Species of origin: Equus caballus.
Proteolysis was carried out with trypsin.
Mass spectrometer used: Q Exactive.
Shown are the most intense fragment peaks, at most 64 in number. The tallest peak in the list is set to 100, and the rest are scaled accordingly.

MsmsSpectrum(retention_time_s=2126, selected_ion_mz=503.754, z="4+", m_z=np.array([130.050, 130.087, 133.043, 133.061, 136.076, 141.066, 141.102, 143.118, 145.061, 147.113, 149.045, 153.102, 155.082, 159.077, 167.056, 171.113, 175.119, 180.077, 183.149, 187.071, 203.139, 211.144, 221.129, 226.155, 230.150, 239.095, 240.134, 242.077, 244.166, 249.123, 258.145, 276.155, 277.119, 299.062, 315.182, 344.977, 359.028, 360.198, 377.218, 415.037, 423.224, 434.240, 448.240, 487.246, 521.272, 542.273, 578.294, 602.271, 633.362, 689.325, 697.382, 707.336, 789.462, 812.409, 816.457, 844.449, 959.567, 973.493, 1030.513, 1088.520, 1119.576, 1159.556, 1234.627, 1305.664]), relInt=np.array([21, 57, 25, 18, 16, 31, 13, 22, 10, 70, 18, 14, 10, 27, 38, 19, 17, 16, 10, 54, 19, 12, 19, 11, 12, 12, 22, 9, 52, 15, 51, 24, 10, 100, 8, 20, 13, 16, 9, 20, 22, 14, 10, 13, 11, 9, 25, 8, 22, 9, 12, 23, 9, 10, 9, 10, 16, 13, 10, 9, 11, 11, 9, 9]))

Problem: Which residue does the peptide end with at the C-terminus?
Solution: K = lysine.

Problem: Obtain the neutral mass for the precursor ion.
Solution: Multiplying (m/z − 1.00728) by 4 gives a neutral mass of 2010.987 Da.

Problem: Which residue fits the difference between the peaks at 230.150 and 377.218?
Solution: With a residue mass of 147.068, phenylalanine (F) matches the gap of 147.068.

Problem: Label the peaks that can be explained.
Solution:
147.113 → y1 +K
276.155 → y2 +E
423.224 → y3 +F
633.362 → y5 +PL
789.462 → y6 +R
959.567 → y8 +GL
1234.627 → y10 +DC[Carbamidomethyl]
1305.664 → y11 +A
230.150 → b2 +KT
377.218 → b3 +F
434.240 → b4 +G
521.272 → b5 +S
578.294 → b6 +G
707.336 → b7 +E
130.087 → y1-NH3
258.145 → y2-H2O
689.325 → b7-H2O
487.246 → int C[Carbamidomethyl]GLR
133.043 → immonium C(cam)

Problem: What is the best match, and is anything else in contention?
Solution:
- KTFGSGEADC[Carbamidomethyl]GLRPLFEK (prob. 99%)